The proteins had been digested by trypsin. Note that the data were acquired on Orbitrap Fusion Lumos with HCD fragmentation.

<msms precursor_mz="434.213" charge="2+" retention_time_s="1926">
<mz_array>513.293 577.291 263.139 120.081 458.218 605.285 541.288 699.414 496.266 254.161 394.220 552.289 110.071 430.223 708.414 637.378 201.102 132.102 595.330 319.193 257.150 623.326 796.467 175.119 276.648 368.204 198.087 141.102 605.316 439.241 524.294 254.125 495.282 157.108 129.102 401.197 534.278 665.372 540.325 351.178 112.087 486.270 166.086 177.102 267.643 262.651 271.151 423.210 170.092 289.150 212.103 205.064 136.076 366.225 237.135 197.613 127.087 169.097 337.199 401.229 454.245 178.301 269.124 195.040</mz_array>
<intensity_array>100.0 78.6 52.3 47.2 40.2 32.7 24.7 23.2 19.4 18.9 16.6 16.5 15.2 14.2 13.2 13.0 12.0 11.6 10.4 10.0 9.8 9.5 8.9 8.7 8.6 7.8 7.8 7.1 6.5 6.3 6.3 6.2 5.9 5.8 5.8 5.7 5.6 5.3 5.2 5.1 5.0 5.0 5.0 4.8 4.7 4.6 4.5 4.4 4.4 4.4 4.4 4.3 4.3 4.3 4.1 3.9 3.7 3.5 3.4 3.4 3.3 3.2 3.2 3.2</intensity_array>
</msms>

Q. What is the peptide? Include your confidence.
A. RPM[Oxidation]GFPF
Match confidence: 99%

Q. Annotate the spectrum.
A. 166.086 [y_1], 263.139 [y_2], 254.161 [b_2], 401.197 [b_3], 458.218 [b_4], 605.285 [b_5], 237.135 [b_2-NH3], 337.199 [b_3-CH4SO], 394.220 [b_4-CH4SO], 541.288 [b_5-CH4SO], 430.223 [a_4], 577.291 [a_5], 112.087 [imm R-NH3], 120.081 [imm F]

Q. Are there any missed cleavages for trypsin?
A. Zero missed sites.

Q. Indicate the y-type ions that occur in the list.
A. y1 and y2.